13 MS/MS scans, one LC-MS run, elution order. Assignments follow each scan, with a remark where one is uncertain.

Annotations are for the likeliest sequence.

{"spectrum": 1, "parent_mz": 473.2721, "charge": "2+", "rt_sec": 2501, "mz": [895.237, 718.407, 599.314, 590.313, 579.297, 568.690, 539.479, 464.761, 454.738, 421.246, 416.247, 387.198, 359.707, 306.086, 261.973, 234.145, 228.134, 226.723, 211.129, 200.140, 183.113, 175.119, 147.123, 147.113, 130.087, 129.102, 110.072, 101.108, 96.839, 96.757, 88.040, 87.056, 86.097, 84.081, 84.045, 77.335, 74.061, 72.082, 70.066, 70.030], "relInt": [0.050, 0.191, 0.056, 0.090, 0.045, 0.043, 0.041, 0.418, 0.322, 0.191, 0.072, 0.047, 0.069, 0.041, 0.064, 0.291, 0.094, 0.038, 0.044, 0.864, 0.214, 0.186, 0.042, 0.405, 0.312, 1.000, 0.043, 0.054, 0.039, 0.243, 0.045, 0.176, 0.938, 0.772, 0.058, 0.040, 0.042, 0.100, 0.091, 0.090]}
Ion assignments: 84.045 imm E-H2O; 84.081 imm K-NH3; 86.097 imm L/I; 87.056 a1+; 101.108 imm K; 129.102 y1-H2O+; 130.087 y1-NH3+; 147.113 y1+; 200.140 a2+; 228.134 b2+; 234.145 y2+; 359.707 y6++; 416.247 y7++; 464.761 precursor-NH3++; 590.313 y5+; 599.314 b5+; 718.407 y6+
Plausible peptides:
1. NLKNEISK: fairly high, 95%
Modified residues: none
Formula: C40H72N12O14
Precursor error: +0.6 ppm
Matched intensity: 74%
Bond coverage: 6 of 7

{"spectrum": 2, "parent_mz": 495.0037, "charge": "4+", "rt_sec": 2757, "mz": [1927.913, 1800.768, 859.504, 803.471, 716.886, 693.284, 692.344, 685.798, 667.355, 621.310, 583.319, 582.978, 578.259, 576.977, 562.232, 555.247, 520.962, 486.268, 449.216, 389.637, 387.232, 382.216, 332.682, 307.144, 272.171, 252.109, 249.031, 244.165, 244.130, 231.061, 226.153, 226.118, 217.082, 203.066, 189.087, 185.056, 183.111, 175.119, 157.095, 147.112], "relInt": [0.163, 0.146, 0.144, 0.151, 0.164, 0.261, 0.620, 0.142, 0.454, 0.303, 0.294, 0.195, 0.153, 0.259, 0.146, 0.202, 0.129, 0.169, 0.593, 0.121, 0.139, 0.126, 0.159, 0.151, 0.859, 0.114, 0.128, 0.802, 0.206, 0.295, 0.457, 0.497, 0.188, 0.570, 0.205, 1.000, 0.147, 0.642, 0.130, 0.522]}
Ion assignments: -
Plausible peptides: no reliable match

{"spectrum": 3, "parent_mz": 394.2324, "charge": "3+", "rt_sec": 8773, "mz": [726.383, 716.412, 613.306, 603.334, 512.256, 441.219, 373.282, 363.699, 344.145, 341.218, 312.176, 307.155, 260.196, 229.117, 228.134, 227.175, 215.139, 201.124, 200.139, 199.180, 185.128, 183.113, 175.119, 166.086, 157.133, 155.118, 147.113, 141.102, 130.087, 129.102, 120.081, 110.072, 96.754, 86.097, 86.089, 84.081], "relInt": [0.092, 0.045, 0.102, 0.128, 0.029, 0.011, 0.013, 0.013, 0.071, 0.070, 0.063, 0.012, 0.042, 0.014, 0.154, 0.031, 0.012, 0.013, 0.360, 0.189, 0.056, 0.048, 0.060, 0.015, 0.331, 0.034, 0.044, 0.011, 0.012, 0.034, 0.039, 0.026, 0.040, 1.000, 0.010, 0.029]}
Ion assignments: -
Plausible peptides: not identified

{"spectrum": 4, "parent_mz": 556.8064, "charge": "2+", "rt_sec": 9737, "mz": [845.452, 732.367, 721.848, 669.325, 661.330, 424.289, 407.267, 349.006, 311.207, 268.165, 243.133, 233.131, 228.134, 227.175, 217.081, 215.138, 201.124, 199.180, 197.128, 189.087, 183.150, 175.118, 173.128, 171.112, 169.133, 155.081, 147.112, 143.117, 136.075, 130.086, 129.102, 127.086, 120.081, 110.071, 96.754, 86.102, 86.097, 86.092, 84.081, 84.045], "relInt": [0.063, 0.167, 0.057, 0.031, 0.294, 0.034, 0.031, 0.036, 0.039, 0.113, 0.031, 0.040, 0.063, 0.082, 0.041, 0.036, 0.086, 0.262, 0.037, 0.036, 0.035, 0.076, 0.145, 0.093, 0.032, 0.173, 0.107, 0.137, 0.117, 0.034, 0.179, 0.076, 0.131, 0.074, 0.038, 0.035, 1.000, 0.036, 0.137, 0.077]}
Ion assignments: 84.045 imm E-H2O; 86.097 imm L/I; 127.086 a2+; 136.075 imm Y; 155.081 b2+; 175.118 y1+; 199.180 int. LL-CO; 227.175 int. LL; 268.165 b3+; 661.330 y5+; 732.367 y6+; 845.452 y7+
Plausible peptides:
1. GPLLAPPYER: low, 60%

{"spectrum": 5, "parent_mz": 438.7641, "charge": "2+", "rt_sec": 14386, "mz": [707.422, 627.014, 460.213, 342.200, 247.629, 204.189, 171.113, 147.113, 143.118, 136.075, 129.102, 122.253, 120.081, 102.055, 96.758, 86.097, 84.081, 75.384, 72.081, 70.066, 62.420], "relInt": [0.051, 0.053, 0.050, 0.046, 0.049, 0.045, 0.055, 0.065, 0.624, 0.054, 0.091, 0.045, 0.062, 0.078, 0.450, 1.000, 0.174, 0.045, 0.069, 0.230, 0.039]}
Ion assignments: -
Plausible peptides: no confident match

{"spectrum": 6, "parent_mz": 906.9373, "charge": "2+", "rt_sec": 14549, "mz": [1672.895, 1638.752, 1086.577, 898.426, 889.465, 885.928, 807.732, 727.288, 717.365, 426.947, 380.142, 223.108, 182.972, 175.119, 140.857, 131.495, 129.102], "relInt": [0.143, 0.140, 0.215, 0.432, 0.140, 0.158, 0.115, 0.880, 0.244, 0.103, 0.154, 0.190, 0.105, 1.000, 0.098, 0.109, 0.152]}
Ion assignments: -
Plausible peptides: no confident match

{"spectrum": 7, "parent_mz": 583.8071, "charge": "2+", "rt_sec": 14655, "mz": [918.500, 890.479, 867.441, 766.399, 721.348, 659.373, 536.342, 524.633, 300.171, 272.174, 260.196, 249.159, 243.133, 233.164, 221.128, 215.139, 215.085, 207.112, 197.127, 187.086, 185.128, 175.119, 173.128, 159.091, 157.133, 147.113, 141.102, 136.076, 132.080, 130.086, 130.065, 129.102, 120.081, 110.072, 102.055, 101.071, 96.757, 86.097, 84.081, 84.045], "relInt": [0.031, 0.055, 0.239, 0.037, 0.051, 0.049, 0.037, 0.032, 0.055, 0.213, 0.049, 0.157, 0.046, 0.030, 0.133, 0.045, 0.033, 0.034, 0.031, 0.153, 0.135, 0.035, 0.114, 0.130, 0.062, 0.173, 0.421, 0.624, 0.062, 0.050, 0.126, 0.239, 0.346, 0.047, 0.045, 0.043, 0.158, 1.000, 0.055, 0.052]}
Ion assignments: 84.081 imm K-NH3; 86.097 imm L/I; 129.102 y1-H2O+; 130.086 y1-NH3+; 136.076 imm Y; 147.113 y1+; 159.091 imm W; 260.196 y2+; 272.174 a2+; 300.171 b2+; 536.342 y4+; 766.399 y6+; 867.441 y7+
Plausible peptides:
1. LWTDDYLLK: medium, 80%

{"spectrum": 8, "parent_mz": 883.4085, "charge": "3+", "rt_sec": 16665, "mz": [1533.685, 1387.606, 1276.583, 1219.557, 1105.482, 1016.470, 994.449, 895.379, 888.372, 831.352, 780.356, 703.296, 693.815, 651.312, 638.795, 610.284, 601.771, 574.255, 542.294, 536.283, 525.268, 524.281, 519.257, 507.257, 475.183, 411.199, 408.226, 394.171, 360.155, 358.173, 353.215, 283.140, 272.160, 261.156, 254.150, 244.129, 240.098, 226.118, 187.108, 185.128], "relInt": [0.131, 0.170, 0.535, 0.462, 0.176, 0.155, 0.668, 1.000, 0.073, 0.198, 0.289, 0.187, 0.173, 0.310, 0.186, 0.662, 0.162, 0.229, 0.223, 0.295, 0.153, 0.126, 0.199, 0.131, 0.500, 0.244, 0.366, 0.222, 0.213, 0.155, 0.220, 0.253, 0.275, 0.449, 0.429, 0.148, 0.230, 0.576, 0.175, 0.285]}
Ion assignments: -
Plausible peptides: no reliable match

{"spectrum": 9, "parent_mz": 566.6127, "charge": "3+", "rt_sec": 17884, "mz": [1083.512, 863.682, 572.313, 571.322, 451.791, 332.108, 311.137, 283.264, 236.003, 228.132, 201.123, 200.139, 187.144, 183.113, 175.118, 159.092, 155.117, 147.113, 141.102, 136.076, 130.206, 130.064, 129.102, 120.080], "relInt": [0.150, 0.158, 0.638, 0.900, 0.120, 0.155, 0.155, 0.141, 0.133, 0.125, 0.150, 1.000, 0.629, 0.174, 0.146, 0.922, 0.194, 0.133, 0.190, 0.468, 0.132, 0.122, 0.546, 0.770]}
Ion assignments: -
Plausible peptides: unidentified

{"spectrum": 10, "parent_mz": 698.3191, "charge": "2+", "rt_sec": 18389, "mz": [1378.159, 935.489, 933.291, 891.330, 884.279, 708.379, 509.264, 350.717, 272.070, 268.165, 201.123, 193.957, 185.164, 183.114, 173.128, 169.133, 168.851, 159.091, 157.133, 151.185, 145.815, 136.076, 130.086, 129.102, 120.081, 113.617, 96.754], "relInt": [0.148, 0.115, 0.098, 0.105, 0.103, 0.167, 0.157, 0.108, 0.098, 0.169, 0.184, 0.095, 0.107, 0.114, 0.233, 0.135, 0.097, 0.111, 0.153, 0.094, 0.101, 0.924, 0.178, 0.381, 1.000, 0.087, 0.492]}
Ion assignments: 272.070 b2-H2O+; 935.489 y8+
Plausible peptides:
1. EC[Carbamidomethyl]GNSSTSERLR: low, 60%

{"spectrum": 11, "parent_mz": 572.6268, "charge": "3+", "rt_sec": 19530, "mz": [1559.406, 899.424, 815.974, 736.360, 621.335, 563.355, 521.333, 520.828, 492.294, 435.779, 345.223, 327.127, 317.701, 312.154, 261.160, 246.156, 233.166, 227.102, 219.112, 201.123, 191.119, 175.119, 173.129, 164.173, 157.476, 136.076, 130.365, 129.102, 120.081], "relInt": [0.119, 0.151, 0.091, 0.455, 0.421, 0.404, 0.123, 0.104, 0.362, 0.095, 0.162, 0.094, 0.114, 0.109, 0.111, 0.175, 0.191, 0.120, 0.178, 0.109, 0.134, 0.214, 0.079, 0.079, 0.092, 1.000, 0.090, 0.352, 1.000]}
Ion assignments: -
Plausible peptides: no peptide assigned

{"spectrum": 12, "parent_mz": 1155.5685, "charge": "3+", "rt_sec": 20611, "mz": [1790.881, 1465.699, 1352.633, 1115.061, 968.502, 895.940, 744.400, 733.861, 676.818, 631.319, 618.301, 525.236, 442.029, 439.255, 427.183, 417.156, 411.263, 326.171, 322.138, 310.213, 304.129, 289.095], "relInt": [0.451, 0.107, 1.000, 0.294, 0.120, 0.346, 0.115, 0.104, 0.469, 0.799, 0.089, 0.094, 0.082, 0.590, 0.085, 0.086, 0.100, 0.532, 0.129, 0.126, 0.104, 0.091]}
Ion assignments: -
Plausible peptides: unidentified

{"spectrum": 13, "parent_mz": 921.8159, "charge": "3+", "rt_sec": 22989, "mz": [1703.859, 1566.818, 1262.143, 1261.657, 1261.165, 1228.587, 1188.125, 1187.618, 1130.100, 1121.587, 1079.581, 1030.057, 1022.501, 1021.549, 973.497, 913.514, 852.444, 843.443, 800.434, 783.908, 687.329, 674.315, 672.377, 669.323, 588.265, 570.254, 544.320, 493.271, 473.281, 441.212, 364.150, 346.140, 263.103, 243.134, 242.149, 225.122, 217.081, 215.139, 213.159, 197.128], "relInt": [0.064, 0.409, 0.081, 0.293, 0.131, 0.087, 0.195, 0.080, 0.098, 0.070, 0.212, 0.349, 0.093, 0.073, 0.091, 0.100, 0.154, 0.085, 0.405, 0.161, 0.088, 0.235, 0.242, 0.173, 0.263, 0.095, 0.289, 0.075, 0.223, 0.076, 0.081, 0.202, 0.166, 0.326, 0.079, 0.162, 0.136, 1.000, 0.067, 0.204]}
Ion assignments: -
Plausible peptides: not identified

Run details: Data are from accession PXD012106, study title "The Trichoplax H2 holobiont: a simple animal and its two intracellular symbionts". Source species: Trichoplax sp. H2. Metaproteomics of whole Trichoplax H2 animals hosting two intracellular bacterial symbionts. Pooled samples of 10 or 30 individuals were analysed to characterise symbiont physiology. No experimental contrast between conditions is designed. The sample: material: whole animals. Peptides were produced with trypsin as the protease. The fragmentation method was HCD, and the measurements were made on Q Exactive.